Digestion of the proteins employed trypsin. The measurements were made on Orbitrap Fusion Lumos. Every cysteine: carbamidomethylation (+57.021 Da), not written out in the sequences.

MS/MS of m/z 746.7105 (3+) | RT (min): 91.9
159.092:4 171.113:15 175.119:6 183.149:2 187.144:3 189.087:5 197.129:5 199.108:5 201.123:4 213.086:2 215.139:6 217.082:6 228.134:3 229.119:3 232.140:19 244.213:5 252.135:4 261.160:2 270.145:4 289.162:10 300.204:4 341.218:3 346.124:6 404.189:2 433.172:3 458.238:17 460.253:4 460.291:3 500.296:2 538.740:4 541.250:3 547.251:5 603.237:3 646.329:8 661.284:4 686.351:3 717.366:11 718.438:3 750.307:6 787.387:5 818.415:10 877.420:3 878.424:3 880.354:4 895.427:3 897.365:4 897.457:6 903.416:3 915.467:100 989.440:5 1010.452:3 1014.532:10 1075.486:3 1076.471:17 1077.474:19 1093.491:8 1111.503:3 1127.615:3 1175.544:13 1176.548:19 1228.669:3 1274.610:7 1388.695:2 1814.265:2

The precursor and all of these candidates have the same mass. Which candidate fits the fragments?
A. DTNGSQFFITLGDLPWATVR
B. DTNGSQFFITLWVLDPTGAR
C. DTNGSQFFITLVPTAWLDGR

(C)

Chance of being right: 99%
Fragment matches: y8 (915.467), y2 (232.140), y8++ (458.238), y6 (717.366), y7 (818.415), y9 (1014.532), b10-H2O (1093.491), y5 (646.329), b2 (217.082), y8-H2O (897.457), int IT (215.139), b7 (750.307), y1 (175.119), int VP (197.129), int PT (199.108), a2 (189.087), b8-NH3 (880.354), b8 (897.365), int PTA (270.145), int LD-CO (201.123), Imm-W (159.092), y4 (460.253), int PTA-H2O (252.135), y11 (1228.669), b10 (1111.503), int LD (229.119), b9 (1010.452), int IT-CO (187.144), y10 (1127.615), b6 (603.237), int FI (261.160)
Another precursor seems to contribute: GILGYTEDLVVSSDFVHDNR/3 at m/z 746.03, with b2 (171.113), y2 (289.162), b4 (341.218), y3 (404.189), y4 (541.250), y6 (787.387), y8 (989.440), y9 (1076.471), y10 (1175.544), y11 (1274.610)